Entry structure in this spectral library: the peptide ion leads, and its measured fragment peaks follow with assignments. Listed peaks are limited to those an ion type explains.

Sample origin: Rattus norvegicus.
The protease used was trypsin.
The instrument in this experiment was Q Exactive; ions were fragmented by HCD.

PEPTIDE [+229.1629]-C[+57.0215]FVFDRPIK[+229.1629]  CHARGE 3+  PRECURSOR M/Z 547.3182
mass=112.087;height=243 imm(R-NH3)
mass=120.081;height=716 imm(F)
mass=230.170;height=959 tag ion
mass=263.103;height=73 internal-FD
mass=293.710;height=142 y3^2
mass=362.205;height=240 a1
mass=363.247;height=111 y4-NH3^2
mass=371.760;height=895 y4^2
mass=376.276;height=805 y1
mass=390.199;height=441 b1
mass=489.357;height=142 y2
mass=502.808;height=78 y6^2
mass=527.769;height=266 b6^2
mass=537.269;height=664 b2
mass=586.412;height=1000 y3
mass=625.875;height=114 y8^2
mass=636.340;height=529 b3
mass=725.485;height=85 y4-NH3
mass=898.431;height=500 b5
mass=987.582;height=67 y6-NH3
mass=1037.502;height=68 b6-NH3
Confidence in the match: confident

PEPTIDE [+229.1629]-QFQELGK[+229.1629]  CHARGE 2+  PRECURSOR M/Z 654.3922
mass=101.071;height=29 imm(Q)
mass=120.080;height=35 imm(F)
mass=230.170;height=1000 tag ion
mass=276.134;height=24 internal-FQ
mass=330.233;height=288 a1
mass=358.228;height=515 b1
mass=376.275;height=189 y1
mass=405.176;height=36 internal-FQE
mass=433.296;height=337 y2
mass=477.302;height=107 a2
mass=505.297;height=199 b2
mass=546.380;height=304 y3
mass=605.358;height=37 a3
mass=633.355;height=248 b3
mass=645.380;height=34 parent-H2O^2
mass=645.876;height=173 parent-NH3^2
mass=675.423;height=234 y4
mass=734.401;height=122 a4
mass=762.393;height=356 b4
mass=786.452;height=63 y5-NH3
mass=803.481;height=170 y5
mass=847.485;height=78 a5
mass=875.480;height=237 b5
mass=932.508;height=82 b6
mass=950.550;height=424 y6
Confidence in the match: confident

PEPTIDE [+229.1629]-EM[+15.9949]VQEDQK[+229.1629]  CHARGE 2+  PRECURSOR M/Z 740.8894
mass=230.170;height=346 tag ion
mass=331.218;height=107 a1
mass=359.212;height=107 b1
mass=376.276;height=128 y1
mass=442.249;height=45 b2-CH4SO
mass=487.307;height=123 y2-NH3
mass=504.334;height=257 y2
mass=506.246;height=40 b2
mass=541.316;height=41 b3-CH4SO
mass=577.321;height=10 a3
mass=619.359;height=55 y3
mass=669.376;height=56 b4-CH4SO
mass=708.890;height=1000 parent-CH4SO^2
mass=731.878;height=18 parent-H2O^2
mass=732.369;height=39 parent-NH3^2
mass=733.374;height=51 b4
mass=748.401;height=34 y4
mass=798.413;height=40 b5-CH4SO
mass=859.432;height=19 y5-NH3
mass=876.461;height=37 y5
mass=913.446;height=150 b6-CH4SO
mass=975.525;height=50 y6
mass=977.439;height=13 b6
mass=1041.499;height=20 b7-CH4SO
mass=1058.565;height=59 y7-CH4SO
Confidence in the match: confident

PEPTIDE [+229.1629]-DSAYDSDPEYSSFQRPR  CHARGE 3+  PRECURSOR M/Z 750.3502
mass=112.087;height=26 imm(R-NH3)
mass=136.076;height=296 imm(Y)
mass=175.119;height=82 y1
mass=199.107;height=182 internal-PE-CO
mass=227.102;height=291 internal-PE
mass=230.170;height=126 tag ion
mass=255.144;height=54 y2-NH3
mass=272.171;height=198 y2
mass=279.096;height=39 internal-YD
mass=345.196;height=180 b1
mass=390.164;height=60 internal-PEY
mass=395.719;height=22 y6^2
mass=404.233;height=56 a2
mass=411.244;height=21 y3-NH3
mass=432.229;height=141 b2
mass=475.270;height=88 a3
mass=485.255;height=23 b3-H2O
mass=503.265;height=318 b3
mass=520.765;height=153 y8^2
mass=539.305;height=49 y4-NH3
mass=585.288;height=20 y9^2
mass=624.810;height=73 y10-H2O^2
mass=625.303;height=77 y10-NH3^2
mass=633.814;height=1000 y10^2
mass=638.333;height=64 a4
mass=666.329;height=191 b4
mass=686.372;height=71 y5-NH3
mass=703.399;height=20 y5
mass=734.843;height=24 y12^2
mass=763.346;height=17 b5-H2O
mass=773.401;height=121 y6-NH3
mass=781.355;height=461 b5
mass=790.427;height=51 y6
mass=860.436;height=207 y7-NH3
mass=868.391;height=94 b6
mass=877.461;height=70 y7
mass=952.924;height=38 y16^2
mass=965.407;height=94 b7-H2O
mass=983.414;height=783 b7
mass=1023.499;height=207 y8-NH3
mass=1040.522;height=62 y8
mass=1152.545;height=99 y9-NH3
mass=1169.569;height=20 y9
mass=1209.511;height=25 b9
mass=1249.592;height=97 y10-NH3
mass=1266.610;height=21 y10
Confidence in the match: confident

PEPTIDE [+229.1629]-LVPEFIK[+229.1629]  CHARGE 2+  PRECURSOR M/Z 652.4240
mass=120.081;height=21 imm(F)
mass=199.107;height=30 internal-PE-CO
mass=227.102;height=87 internal-PE
mass=230.170;height=691 tag ion
mass=315.259;height=339 a1
mass=326.171;height=12 internal-VPE
mass=343.254;height=1000 b1
mass=359.249;height=10 y1-NH3
mass=374.171;height=116 internal-PEF
mass=376.275;height=341 y1
mass=414.328;height=194 a2
mass=431.765;height=25 y5^2
mass=442.322;height=621 b2
mass=487.255;height=22 internal-PEFI
mass=489.359;height=139 y2
mass=636.428;height=208 y3
mass=640.422;height=23 a4
mass=668.417;height=80 b4
mass=747.459;height=11 y4-H2O
mass=765.471;height=63 y4
mass=787.491;height=33 a5
mass=815.487;height=81 b5
mass=844.514;height=15 y5-H2O
mass=862.523;height=871 y5
mass=900.574;height=10 a6
mass=928.571;height=38 b6
mass=961.591;height=158 y6
Confidence in the match: confident